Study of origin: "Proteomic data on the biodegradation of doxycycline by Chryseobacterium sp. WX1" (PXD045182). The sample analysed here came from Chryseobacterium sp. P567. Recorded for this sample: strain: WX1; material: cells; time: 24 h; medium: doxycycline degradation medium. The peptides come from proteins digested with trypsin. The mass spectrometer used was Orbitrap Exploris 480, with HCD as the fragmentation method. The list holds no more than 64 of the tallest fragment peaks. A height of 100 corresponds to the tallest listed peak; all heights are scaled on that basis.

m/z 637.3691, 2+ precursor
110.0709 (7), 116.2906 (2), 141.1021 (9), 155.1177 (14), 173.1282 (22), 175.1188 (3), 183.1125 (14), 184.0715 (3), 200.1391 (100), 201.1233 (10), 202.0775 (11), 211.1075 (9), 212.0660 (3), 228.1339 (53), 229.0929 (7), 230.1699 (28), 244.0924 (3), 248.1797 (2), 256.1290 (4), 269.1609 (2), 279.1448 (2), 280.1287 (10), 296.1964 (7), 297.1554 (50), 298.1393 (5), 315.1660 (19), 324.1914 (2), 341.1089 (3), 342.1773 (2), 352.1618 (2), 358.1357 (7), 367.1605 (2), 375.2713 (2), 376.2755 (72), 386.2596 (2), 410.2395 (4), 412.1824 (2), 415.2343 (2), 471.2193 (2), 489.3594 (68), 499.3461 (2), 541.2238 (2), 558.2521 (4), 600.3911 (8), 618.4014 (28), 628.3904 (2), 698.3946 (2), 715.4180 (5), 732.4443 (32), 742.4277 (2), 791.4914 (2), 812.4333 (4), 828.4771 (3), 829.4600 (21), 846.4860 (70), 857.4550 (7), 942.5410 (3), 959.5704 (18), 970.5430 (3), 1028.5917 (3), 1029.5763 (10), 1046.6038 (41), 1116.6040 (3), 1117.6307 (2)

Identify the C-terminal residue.
Lysine, written K.

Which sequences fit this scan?
NISINNELK[TMT6plex] (prob. 99%)

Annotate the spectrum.
173.13 -> int(IS-CO), 183.11 -> int(IS-H2O), 200.14 -> a2, 201.12 -> int(IS), 211.11 -> b2-NH3, 228.13 -> b2, 229.09 -> int(NN), 230.17 -> tag ion, 244.09 -> int(NE), 297.16 -> b3-H2O, 298.14 -> b3-NH3, 315.17 -> b3, 342.18 -> int(INN), 358.14 -> int(NNE), 376.28 -> y1, 410.24 -> b4-H2O, 415.23 -> y5-NH3++, 471.22 -> int(INNE), 489.36 -> y2, 600.39 -> y3-H2O, 618.40 -> y3, 715.42 -> y4-NH3, 732.44 -> y4, 828.48 -> y5-H2O, 829.46 -> y5-NH3, 846.49 -> y5, 942.54 -> y6-NH3, 959.57 -> y6, 1028.59 -> y7-H2O, 1029.58 -> y7-NH3, 1046.60 -> y7

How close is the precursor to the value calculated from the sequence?
The calculated value is m/z 637.3693, and the resulting error is -0.3 ppm.